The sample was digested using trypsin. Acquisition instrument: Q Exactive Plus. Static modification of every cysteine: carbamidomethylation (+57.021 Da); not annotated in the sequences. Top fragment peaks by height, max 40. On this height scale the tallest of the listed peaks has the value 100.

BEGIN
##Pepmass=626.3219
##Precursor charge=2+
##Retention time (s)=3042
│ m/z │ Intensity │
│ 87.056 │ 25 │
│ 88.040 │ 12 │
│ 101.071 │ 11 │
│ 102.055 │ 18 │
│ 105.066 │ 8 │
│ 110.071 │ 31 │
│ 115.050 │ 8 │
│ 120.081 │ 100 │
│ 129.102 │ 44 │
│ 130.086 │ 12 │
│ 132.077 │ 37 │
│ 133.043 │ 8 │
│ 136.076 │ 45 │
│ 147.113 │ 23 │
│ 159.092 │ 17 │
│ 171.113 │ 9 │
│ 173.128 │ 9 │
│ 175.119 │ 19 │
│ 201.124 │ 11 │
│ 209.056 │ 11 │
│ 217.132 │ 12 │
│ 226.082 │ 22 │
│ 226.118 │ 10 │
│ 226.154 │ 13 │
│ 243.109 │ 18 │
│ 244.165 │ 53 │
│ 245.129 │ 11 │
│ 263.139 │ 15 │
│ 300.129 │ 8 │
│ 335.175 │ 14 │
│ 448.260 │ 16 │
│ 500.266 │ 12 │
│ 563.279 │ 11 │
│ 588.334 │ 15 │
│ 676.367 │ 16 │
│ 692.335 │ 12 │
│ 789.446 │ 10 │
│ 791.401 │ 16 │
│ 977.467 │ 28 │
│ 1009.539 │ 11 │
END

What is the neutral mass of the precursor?
A neutral mass of 1250.629 Da follows from (m/z − 1.00728) × 2.

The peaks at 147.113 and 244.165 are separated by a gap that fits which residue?
gap=97.052; residue=proline (P); residue mass=97.053

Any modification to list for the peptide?
No, nothing to report.

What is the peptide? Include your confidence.
#1 NQGYILDGFPK (0.99)

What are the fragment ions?
immonium F at 120.081, y2 at 244.165, immonium Y at 136.076, y1-18 at 129.102, a1 at 87.056, y1 at 147.113, b2-17 at 226.082, b2 at 243.109, y6 at 676.367, y4 at 448.260, y2-18 at 226.154, int FP-28 at 217.132, y1-17 at 130.086, immonium D at 88.040, y9 at 1009.539, int FP at 245.129, y5 at 563.279, immonium Q at 101.071, y7 at 789.446, b3 at 300.129

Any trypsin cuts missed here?
The peptide contains none.

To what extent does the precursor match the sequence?
The computed m/z is 626.3220; the error is therefore -0.2 ppm.